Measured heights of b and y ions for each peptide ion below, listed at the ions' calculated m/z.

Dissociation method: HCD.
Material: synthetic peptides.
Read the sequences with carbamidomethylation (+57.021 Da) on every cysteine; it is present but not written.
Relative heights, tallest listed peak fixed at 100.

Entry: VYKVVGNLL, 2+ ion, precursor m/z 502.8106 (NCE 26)
132.10 58.0 y1;
245.19 42.0 y2;
263.14 28.0 b2;
359.23 3.0 y3;
380.72 19.0 b7(2+);
391.23 10.0 b3;
416.25 9.0 y4;
437.26 12.0 b8(2+);
453.28 3.0 y8(2+);
490.30 33.0 b4;
515.32 9.0 y5;
589.37 36.0 b5;
614.39 6.0 y6;
646.39 9.0 b6;
742.48 97.0 y7;
760.44 100.0 b7;
873.52 56.0 b8;
905.55 49.0 y8

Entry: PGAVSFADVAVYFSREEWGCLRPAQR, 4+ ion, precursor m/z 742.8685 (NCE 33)
155.08 47.5 b2;
175.12 30.0 y1;
226.12 93.8 b3;
325.19 20.0 b4;
412.22 6.2 b5;
471.27 7.5 y4;
572.30 20.0 y9(2+);
636.82 6.2 y10(2+);
701.34 5.0 y11(2+);
709.02 5.0 y17(3+);
742.04 26.2 y18(3+);
745.35 3.8 b8;
780.38 13.7 y19(3+);
784.40 2.5 b15(2+);
804.06 31.2 y20(3+);
853.09 33.7 y21(3+);
882.10 100.0 y22(3+);
900.48 6.2 y7;
915.12 21.3 y23(3+);
915.46 37.5 b10;
938.80 11.2 y24(3+);
957.80 28.8 y25(3+);
1014.53 3.8 b11;
1027.50 6.2 y16(2+);
1112.56 6.2 y18(2+);
1205.59 5.0 y20(2+);
1249.60 3.8 b22(2+)

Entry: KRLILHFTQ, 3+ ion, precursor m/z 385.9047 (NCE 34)
147.08 34.0 y1;
248.12 4.0 y2;
285.20 2.0 b2;
381.26 100.0 b6(2+);
398.29 3.0 b3;
454.80 14.0 b7(2+);
505.32 5.0 b8(2+);
511.37 5.0 b4;
624.46 14.0 b5;
761.51 14.0 b6

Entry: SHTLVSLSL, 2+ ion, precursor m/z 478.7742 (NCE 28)
110.07 3.0 immonium H;
132.10 60.0 y1;
219.13 100.0 y2;
225.10 19.0 b2;
313.17 2.0 b6(2+);
326.15 17.0 b3;
332.22 2.0 y3;
413.23 9.0 b8(2+);
439.23 23.0 b4;
538.30 35.0 b5;
625.33 41.0 b6;
738.41 21.0 b7;
825.45 17.0 b8

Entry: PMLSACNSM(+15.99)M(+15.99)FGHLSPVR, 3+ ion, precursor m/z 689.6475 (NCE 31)
175.12 24.0 y1;
229.10 100.0 b2;
342.18 22.0 b3;
354.71 3.0 y6(2+);
371.24 35.0 y3;
429.22 10.0 b4;
456.76 2.0 y8(2+);
458.27 55.0 y4;
500.25 3.0 b5;
530.27 5.0 y9(2+);
571.36 32.0 y5;
647.31 11.0 y11(2+);
660.28 2.0 b6;
704.33 15.0 y12(2+);
708.42 16.0 y6;
765.44 35.0 y7;
774.33 2.0 b7;
784.34 27.0 y13(2+);
819.86 21.0 y14(2+);
863.38 45.0 y15(2+);
912.51 23.0 y8;
919.92 42.0 y16(2+);
985.44 11.0 y17(2+);
1059.54 9.0 y9;
1155.43 3.0 b10;
1293.61 3.0 y11;
1407.65 2.0 y12

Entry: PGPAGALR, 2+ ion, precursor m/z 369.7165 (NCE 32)
155.08 29.0 b2;
175.12 22.0 y1;
252.13 4.0 b3;
288.20 3.0 y2;
292.68 37.0 y6(2+);
321.19 2.0 y7(2+);
323.17 2.0 b4;
359.24 3.0 y3;
416.26 42.0 y4;
487.30 62.0 y5;
584.35 41.0 y6;
641.37 100.0 y7

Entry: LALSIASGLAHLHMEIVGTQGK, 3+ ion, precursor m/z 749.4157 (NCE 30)
147.11 6.0 y1;
185.13 48.0 b2;
204.13 8.0 y2;
298.21 11.0 b3;
332.19 6.0 y3;
385.24 21.0 b4;
433.24 5.0 y4;
490.26 24.0 y5;
498.33 3.0 b5;
550.28 2.0 y10(2+);
589.33 13.0 y6;
675.35 11.0 y12(2+);
702.41 8.0 y7;
710.87 12.0 y13(2+);
767.41 4.0 y14(2+);
795.92 27.0 y15(2+);
831.46 10.0 y8;
839.44 54.0 y16(2+);
874.96 100.0 y17(2+);
931.50 34.0 y18(2+);
962.50 11.0 y9;
975.02 59.0 y19(2+);
1031.56 21.0 y20(2+);
1067.08 6.0 y21(2+);
1099.56 20.0 y10;
1212.64 8.0 y11;
1349.70 7.0 y12;
1420.74 2.0 y13

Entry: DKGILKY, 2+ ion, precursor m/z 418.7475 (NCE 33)
182.08 100.0 y1;
244.13 18.0 b2;
301.15 18.0 b3;
310.18 67.0 y2;
361.23 13.0 y6(2+);
414.23 38.0 b4;
423.26 24.0 y3;
527.32 18.0 b5;
536.34 4.0 y4;
593.37 45.0 y5;
655.41 8.0 b6

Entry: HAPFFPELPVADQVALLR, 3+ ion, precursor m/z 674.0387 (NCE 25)
175.12 4.0 y1;
209.10 3.0 b2;
288.20 4.0 y2;
349.18 7.0 b6(2+);
401.29 7.0 y3;
413.70 13.0 b7(2+);
453.22 2.0 b4;
472.32 12.0 y4;
518.77 12.0 b9(2+);
541.32 100.0 y10(2+);
568.30 3.0 b10(2+);
571.39 6.0 y5;
597.86 11.0 y11(2+);
600.29 20.0 b5;
603.82 2.0 b11(2+);
699.45 5.0 y6;
710.91 5.0 y13(2+);
725.36 1.0 b13(2+);
774.90 6.0 b14(2+);
810.41 4.0 b15(2+);
814.48 18.0 y7;
826.39 48.0 b7;
866.96 1.0 b16(2+);
885.52 26.0 y8;
906.51 1.0 y16(2+);
939.47 59.0 b8;
984.58 7.0 y9;
1081.64 58.0 y10;
1135.59 4.0 b10;
1194.72 1.0 y11